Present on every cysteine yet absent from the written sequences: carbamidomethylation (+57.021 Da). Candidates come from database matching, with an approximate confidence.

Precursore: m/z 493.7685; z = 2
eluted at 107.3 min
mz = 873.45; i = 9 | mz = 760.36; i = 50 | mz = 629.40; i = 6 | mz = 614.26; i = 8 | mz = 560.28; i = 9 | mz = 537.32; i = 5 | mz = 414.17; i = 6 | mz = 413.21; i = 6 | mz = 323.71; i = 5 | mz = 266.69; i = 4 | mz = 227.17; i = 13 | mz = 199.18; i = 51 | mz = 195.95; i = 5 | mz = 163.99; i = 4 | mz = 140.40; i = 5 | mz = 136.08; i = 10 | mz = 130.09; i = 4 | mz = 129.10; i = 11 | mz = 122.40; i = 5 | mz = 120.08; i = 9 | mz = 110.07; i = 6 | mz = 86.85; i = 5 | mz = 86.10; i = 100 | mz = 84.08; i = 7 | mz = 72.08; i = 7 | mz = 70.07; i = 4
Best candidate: ILAEFHEK
Est. probability: 95%
PTMs: none
Formula: C46H71N11O13
Share of listed intensity explained: 80%
Specificity: one end was not made by the enzyme
Peak identities:
m/z 84.08: imm. K-17
m/z 86.10: imm. L/I
m/z 110.07: imm. H
m/z 120.08: imm. F
m/z 129.10: y1-18
m/z 130.09: y1-17
m/z 199.18: a2
m/z 227.17: b2
m/z 413.21: y3
m/z 414.17: internal EFH
m/z 560.28: y4
m/z 760.36: y6
m/z 873.45: y7

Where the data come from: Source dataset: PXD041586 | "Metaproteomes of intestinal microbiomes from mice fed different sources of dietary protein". Conditions of this sample: strain: C57BL/6J; material: feces; treatment: 20% casein protein diet. For digestion, trypsin was used. Mass spectrometer Q Exactive HF, fragmentation HCD.